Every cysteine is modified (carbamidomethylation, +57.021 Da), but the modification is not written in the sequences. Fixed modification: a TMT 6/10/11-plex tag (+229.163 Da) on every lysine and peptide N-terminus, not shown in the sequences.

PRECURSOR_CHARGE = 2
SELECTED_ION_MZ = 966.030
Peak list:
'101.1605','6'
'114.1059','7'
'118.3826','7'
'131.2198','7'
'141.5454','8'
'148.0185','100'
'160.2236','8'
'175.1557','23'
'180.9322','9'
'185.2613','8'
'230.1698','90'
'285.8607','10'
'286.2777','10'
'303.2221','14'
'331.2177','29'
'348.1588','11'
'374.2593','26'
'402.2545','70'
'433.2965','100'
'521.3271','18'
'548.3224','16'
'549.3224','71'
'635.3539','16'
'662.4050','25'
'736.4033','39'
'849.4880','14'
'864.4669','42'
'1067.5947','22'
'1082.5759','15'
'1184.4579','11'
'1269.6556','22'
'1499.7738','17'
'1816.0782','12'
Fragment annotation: 433.2965 -> y2 +GK; 548.3224 -> y3 +D; 635.3539 -> y4 +S; 736.4033 -> y5 +T; 849.4880 -> y6 +I; 1067.5947 -> y8 +FA; 1269.6556 -> y10 +SD; 331.2177 -> b1 +T; 402.2545 -> b2 +A; 549.3224 -> b3 +F; 662.4050 -> b4 +I; 864.4669 -> b6 +SD; 1082.5759 -> b8 +FA; 303.2221 -> a1; 374.2593 -> a2; 521.3271 -> a3; 230.1698 -> tag ion
Proposed peptide: TAFISDFAITSDGK
Match probability: 0.99
Mods: only the fixed ones
Calculated mass: 1930.0453 Da
Share of listed intensity explained: 71%
Protein match: Inter-alpha-trypsin inhibitor heavy chain H1 (Itih1, Q61702)
Residues: 91-104
Observed mass: 1930.045 Da

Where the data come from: organism=Mus musculus. The sample: strain: C57BL/6J; genotype: wild type. Digestion enzyme: trypsin. What were the spectra measured on? Orbitrap Fusion Lumos.